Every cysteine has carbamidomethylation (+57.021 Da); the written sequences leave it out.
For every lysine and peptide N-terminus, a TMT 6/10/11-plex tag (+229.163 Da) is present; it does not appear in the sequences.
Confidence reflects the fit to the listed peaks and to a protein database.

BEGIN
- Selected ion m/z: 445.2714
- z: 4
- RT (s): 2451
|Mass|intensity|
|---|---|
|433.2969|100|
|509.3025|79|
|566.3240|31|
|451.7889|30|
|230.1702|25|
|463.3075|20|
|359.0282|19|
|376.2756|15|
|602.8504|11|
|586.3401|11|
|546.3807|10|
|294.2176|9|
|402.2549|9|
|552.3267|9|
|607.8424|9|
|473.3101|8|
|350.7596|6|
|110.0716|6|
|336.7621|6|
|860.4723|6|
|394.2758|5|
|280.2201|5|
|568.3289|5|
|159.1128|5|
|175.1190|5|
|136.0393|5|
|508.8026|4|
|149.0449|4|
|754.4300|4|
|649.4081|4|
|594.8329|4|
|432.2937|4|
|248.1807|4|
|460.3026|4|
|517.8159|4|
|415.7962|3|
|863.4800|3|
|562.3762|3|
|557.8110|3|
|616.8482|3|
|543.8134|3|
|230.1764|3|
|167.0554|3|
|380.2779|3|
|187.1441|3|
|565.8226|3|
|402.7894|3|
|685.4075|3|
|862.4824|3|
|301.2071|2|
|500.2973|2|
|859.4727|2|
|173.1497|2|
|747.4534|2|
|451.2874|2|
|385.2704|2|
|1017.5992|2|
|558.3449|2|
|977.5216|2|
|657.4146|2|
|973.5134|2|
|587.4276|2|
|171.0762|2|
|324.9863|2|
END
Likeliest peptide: KLSDDNTIGK, high, 99%
Theoretical neutral mass: 1777.0554 Da
Mass error: +0.6 ppm
Bond coverage: 9 of 9
Protein match: Spectrin alpha chain, non-erythrocytic 1 (SPTAN1, Q13813)
Protein positions: 1829-1838
Species: Homo sapiens
Order taken from the database: none
Fragment annotation: y2 (433.2969), b5++ (509.3025), b6++ (566.3240), b4++ (451.7889), intact tag (230.1702), y1 (376.2756), y3 (546.3807), b1++ (294.2176), b7-H2O++ (607.8424), b2++ (350.7596), b3++ (394.2758), b6-NH3++ (557.8110), b7++ (616.8482), b5-H2O++ (500.2973), y6-NH3 (859.4727), b3-H2O++ (385.2704), b5 (1017.5992), y7-H2O (973.5134), b1 (587.4276)

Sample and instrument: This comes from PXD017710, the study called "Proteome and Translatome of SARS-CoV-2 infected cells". Taxonomy: Homo sapiens. Methanol/chloroform precipitation, urea lysis, LysC/trypsin digestion, C18 SepPak desalting, TMT labelling, pooling, high-pH reversed-phase fractionation (8 fractions); Q Exactive HF. Experimental condition: run type: fraction series; material: cells; fraction: 5. Digestion was done with trypsin. Mass spectrometer Q Exactive HF, fragmentation HCD.